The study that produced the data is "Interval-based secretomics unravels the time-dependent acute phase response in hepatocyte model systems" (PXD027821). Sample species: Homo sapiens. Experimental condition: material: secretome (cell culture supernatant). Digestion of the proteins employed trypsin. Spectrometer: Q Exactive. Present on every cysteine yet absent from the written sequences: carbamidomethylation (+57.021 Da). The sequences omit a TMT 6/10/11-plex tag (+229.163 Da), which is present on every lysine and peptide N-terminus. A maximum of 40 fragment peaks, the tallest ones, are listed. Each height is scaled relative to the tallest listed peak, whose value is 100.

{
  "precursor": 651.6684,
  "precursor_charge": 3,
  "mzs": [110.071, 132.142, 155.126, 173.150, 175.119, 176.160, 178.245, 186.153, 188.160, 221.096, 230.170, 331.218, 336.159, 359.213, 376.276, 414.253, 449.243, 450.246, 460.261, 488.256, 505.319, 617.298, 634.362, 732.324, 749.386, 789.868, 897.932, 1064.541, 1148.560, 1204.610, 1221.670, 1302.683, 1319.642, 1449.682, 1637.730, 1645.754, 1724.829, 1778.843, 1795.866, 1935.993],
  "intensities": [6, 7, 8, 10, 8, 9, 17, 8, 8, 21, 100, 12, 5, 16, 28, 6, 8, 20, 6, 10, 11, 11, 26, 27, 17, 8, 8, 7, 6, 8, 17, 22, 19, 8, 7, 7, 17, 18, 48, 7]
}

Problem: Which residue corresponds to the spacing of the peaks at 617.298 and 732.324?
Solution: They sit 115.026 apart, and that matches aspartate (D) (residue mass 115.027).

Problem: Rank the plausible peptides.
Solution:
- EEEDKDDEEK, 0.99

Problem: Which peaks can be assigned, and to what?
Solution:
y1+ 376.28
y2+ 505.32
y3+ 634.36
y4+ 749.39
y6+ 1221.67
b1+ 359.21
b2+ 488.26
b3+ 617.30
b4+ 732.32
b6+ 1204.61
b7+ 1319.64
a1+ 331.22
a2+ 460.26
intact tag 230.17

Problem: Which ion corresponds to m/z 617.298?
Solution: The peak at m/z 617.298 is assigned to b3+, which represents the first 3 residues (EEE), charge 1+.